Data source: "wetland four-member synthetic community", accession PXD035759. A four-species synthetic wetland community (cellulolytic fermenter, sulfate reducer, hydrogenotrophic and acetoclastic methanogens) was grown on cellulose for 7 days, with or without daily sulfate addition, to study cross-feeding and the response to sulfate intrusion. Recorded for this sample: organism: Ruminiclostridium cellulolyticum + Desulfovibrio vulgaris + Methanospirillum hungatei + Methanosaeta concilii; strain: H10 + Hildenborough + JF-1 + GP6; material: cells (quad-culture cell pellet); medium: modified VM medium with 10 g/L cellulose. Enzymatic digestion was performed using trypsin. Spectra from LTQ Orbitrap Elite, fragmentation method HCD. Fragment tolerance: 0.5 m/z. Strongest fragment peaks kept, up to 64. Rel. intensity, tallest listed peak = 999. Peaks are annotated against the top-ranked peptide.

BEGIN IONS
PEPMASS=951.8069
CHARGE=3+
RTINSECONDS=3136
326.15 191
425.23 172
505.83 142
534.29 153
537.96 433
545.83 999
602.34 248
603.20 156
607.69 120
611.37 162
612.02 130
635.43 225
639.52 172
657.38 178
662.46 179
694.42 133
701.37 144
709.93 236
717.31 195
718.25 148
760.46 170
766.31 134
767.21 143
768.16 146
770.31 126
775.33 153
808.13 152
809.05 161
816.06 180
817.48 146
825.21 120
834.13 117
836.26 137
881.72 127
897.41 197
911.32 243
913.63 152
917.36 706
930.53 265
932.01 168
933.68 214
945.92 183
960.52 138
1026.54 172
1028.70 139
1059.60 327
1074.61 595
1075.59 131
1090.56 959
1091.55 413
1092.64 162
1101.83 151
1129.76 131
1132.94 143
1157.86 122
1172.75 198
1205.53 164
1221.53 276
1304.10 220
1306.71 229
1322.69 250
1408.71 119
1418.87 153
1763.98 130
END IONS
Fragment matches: y10 = 1074.61, y10^2 = 537.96, b9 = 1059.60, y11 = 1221.53, y12 = 1322.69, y6 = 602.34, b5 = 635.43, b10 = 1172.75, y7 = 717.31, precursor-18^3 = 945.92, y11^2 = 611.37, b12 = 1418.87, b4 = 534.29, b14-18^2 = 808.13, b8 or y9-17 = 960.52, y10 13C = 1075.59, b15-18^2 = 881.72
Best hit: YKELTPDLVIMDITM(+15.99)PEMDGVTAVR (55%) / YKELTPDLVIMDITMPEM(+15.99)DGVTAVR (40%) / YKELTPDLVIM(+15.99)DITMPEMDGVTAVR (5%)
The doubt is over which residue is modified.
Protein's organism: Ruminiclostridium cellulolyticum